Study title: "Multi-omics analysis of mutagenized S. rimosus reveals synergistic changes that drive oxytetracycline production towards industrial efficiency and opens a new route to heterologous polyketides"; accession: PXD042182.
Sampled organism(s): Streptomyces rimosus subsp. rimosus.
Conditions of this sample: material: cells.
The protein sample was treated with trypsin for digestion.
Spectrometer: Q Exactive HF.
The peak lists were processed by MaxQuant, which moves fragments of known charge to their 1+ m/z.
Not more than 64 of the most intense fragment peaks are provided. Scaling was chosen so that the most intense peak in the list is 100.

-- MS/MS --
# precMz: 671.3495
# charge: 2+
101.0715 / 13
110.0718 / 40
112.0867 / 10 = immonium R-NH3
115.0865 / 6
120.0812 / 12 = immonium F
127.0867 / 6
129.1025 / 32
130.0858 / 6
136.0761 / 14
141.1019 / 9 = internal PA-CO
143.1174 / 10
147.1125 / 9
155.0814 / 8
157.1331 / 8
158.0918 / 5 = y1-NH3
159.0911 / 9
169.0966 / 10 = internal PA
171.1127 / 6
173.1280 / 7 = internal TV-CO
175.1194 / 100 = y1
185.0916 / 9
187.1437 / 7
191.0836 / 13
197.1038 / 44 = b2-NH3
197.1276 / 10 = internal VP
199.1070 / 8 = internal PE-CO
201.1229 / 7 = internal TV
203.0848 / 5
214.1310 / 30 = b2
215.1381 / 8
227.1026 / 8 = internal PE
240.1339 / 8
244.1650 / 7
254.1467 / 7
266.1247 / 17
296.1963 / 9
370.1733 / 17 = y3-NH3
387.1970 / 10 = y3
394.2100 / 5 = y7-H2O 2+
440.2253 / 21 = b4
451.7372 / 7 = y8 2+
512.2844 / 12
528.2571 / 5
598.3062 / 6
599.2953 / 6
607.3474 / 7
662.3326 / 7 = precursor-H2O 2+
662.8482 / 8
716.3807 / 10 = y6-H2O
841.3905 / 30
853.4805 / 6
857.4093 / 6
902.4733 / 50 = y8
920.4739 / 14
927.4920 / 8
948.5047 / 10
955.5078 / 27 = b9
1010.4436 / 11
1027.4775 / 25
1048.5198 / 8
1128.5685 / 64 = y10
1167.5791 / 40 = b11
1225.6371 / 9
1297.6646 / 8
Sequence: GRPEPAFTVPDR
ID confidence: probable, 90%
Alternative assignments: n/a
Calculated monoisotopic mass: 1340.6837 Da | Error: +0.6 ppm | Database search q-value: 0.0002 | Source protein: Peptide methionine sulfoxide reductase MsrA (msrA, A0ABY3Z4I6) | Residues: 19-30 | Taxon: Streptomyces rimosus | Observed mass: 1340.684 Da | Order not fixed by the main ion series: G1-R2, P3-E4, P5-V9, P10-D11